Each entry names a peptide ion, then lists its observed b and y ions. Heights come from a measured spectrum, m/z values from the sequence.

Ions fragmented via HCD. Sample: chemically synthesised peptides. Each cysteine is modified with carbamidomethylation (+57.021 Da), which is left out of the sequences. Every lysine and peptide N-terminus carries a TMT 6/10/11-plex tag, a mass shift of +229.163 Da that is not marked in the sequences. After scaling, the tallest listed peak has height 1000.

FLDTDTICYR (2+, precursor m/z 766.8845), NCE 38
(175.119 580) = y1;(338.182 160) = y2;(377.239 450) = b1;(490.323 240) = b2;(498.213 110) = y3;(605.350 700) = b3
(712.345 1000) = y5;(821.424 600) = b5;(827.372 150) = y6;(922.472 430) = b6;(928.419 740) = y7;(1035.556 110) = b7
(1043.446 220) = y8;(1156.530 210) = y9

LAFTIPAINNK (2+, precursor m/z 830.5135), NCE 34
(343.254 310) = b1;(376.276 120) = y1;(414.291 360) = b2;(443.271 30) = y6(2+);(490.319 100) = y2;(561.360 280) = b3
(604.362 200) = y3;(662.407 530) = b4;(717.446 80) = y4;(775.492 490) = b5;(788.483 50) = y5;(885.536 1000) = y6
(943.581 50) = b7;(998.620 100) = y7;(1056.666 40) = b8;(1099.667 100) = y8;(1170.708 20) = b9;(1246.736 80) = y9
(1317.773 90) = y10

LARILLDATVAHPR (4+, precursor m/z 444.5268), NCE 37
(175.119 170) = y1;(205.119 100) = y3(2+);(240.638 60) = y4(2+);(272.172 460) = y2;(285.700 40) = b3(2+);(290.172 20) = y5(2+)
(342.242 10) = b4(2+);(343.254 30) = b1;(398.784 80) = b5(2+);(409.231 230) = y3;(414.291 10) = b2;(455.326 90) = b6(2+)
(480.268 530) = y4;(512.839 1000) = b7(2+);(548.358 340) = b8(2+);(579.336 150) = y5;(598.882 450) = b9(2+);(648.416 110) = b10(2+)
(680.384 30) = y6;(683.935 60) = b11(2+);(1024.672 10) = b7;(1095.709 10) = b8;(1196.756 20) = b9

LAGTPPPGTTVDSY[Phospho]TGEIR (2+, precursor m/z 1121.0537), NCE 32
(175.119 90) = y1;(288.203 130) = y2;(343.254 200) = b1;(414.291 180) = b2;(471.313 180) = b3;(474.267 30) = y4
(572.361 1000) = b4;(575.315 20) = y5;(738.324 40) = y13(2+);(786.851 150) = y14(2+);(835.377 300) = y15(2+);(905.376 300) = y7
(1020.403 40) = y8;(1119.472 30) = y9;(1220.520 20) = y10;(1221.704 20) = b11;(1321.567 30) = y11;(1336.731 60) = b12
(1378.589 70) = y12;(1475.641 120) = y13;(1669.747 330) = y15;(1898.853 20) = y18

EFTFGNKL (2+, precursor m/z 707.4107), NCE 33
(359.213 1000) = b1;(489.360 150) = y2;(506.281 370) = b2;(603.403 130) = y3;(607.329 490) = b3;(641.863 600) = b7(2+)
(660.424 510) = y4;(754.397 280) = b4;(807.493 430) = y5;(811.419 140) = b5;(908.540 480) = y6;(925.462 170) = b6
(1055.609 610) = y7

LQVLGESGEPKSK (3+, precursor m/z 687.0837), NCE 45
(343.254 600) = b1;(376.276 160) = y1;(410.786 10) = y3(2+);(459.313 240) = y4(2+);(463.308 300) = y2;(471.313 1000) = b2
(552.345 20) = y6(2+);(570.381 420) = b3;(595.861 40) = y7(2+);(683.465 180) = b4;(688.893 40) = y9(2+);(740.487 120) = b5
(745.435 40) = y10(2+);(794.969 10) = y11(2+);(820.566 30) = y3;(869.529 110) = b6;(917.618 210) = y4;(956.561 40) = b7
(1013.583 50) = b8;(1103.682 30) = y6;(1142.625 70) = b9;(1190.714 30) = y7;(1319.757 10) = y8;(1376.779 40) = y9
(1489.863 10) = y10

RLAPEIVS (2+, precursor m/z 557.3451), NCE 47
(106.050 30) = y1;(205.118 60) = y2;(334.226 190) = b4(2+);(386.271 160) = b1;(398.748 1000) = b5(2+);(455.290 60) = b6(2+)
(499.355 40) = b2;(570.393 90) = b3;(667.445 20) = b4;(796.488 590) = b5;(909.572 20) = b6